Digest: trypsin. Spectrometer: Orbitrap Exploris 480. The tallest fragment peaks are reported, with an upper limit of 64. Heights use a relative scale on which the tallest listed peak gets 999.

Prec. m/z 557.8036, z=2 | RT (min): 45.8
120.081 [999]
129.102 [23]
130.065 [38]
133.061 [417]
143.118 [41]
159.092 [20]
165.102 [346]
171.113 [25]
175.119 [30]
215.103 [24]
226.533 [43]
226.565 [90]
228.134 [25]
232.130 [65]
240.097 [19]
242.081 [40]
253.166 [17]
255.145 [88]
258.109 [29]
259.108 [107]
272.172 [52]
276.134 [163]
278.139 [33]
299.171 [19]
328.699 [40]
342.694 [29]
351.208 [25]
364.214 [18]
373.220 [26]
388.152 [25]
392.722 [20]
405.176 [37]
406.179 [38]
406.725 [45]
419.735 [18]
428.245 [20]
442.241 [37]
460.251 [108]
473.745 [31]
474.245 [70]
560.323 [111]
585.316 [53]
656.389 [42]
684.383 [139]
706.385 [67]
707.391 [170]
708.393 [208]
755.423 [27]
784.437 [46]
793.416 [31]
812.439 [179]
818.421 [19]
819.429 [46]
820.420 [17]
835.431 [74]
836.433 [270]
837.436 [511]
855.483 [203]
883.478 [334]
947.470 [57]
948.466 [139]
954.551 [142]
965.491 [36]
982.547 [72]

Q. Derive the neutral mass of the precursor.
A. 1113.593 Da, from (m/z − 1.00728) × 2.

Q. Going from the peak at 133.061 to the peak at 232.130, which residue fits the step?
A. The gap amounts to 99.069; the matching residue is valine (V) at residue mass 99.068.

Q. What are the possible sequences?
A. IREWVQAVN
Assignment confidence: 98%
Not ruled out: none found

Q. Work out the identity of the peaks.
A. 133.061 [y(1)], 159.092 [imm. W], 215.103 [y(2)-17], 232.130 [y(2)], 253.166 [b(2)-17], 299.171 [int VQA], 342.694 [b(5)^2], 406.725 [b(6)^2], 442.241 [b(7)^2], 585.316 [b(4)], 656.389 [a(5)], 684.383 [b(5)], 812.439 [b(6)], 855.483 [a(7)], 883.478 [b(7)], 954.551 [a(8)], 982.547 [b(8)]

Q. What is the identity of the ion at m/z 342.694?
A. The identity of the m/z 342.694 peak is b(5)^2: the first 5 residues (IREWV), charge 2+.

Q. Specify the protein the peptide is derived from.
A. NADPH-dependent FMN reductase (Ferpe_0622, H9UB58), residues 155 to 163.

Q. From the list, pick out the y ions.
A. y1 and y2.